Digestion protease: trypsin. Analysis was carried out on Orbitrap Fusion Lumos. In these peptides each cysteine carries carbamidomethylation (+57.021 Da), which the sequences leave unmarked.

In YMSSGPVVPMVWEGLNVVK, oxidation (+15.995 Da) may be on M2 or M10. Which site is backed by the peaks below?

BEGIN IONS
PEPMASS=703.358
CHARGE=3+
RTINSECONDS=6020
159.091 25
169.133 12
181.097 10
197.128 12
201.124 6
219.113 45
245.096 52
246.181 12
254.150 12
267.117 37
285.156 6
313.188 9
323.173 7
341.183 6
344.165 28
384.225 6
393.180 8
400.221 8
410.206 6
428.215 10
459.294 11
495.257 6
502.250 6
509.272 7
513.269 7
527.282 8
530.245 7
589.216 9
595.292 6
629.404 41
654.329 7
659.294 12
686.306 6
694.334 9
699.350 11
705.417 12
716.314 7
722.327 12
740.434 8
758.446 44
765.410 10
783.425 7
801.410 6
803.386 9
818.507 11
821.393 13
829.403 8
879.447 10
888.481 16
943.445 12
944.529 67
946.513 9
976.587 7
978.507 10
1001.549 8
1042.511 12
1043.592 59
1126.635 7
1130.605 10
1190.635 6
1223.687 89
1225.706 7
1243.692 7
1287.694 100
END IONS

The site of modification is M10; the peptide is YMSSGPVVPM(+15.99)VWEGLNVVK. There is a fit between b7 at 722.327, b8 at 821.393 and y11 at 1287.694 and M10, and none between b7 at 722.327, b8 at 821.393 and y11 at 1287.694 and M2.

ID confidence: confident
Identified fragments: 159.091: imm. W, 169.133: int. PV-CO, 197.128: int. PV, 245.096: int. PM(+15.99), 246.181: y2, 254.150: int. GPV, 267.117: a2, 285.156: int. GLN, 313.188: int. NVV, 341.183: int. SGPV, 344.165: int. VPM(+15.99), 384.225: int. GLNV, 459.294: y4, 530.245: int. PM(+15.99)VW, 629.404: y6, 659.294: int. PM(+15.99)VWE, 694.334: a7, 716.314: int. PM(+15.99)VWEG, 722.327: b7, 740.434: y7-H2O, 758.446: y7, 783.425: y14-NH3^2, 803.386: b8-H2O, 821.393: b8, 944.529: y8, 1043.592: y9, 1126.635: y10-CH4SO, 1190.635: y10, 1223.687: y11-CH4SO, 1287.694: y11